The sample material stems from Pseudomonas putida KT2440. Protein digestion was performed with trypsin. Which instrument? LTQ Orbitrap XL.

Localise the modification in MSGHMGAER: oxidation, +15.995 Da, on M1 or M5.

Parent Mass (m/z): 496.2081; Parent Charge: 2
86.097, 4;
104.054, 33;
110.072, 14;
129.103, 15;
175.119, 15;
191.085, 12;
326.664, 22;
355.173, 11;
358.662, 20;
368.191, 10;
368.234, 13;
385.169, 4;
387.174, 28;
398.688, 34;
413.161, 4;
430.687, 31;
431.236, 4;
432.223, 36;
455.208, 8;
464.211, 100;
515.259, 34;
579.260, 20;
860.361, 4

With the modification at M5, the peptide reads MSGHM[Oxidation]GAER. The ion evidence from y6++ at 358.662, y7++ at 387.174 and y8++ at 430.687 matches a modified M5 and not a modification on M1.

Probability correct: 99%
Ion assignments: 104.05 M immonium, 110.07 H immonium, 175.12 y1, 191.09 a2, 326.66 y6-CH4SO++, 355.17 y7-CH4SO++, 358.66 y6++, 385.17 a4, 387.17 y7++, 398.69 y8-CH4SO++, 413.16 b4, 430.69 y8++, 432.22 y4, 464.21 p-CH4SO++, 515.26 y5-CH4SO, 579.26 y5, 860.36 y8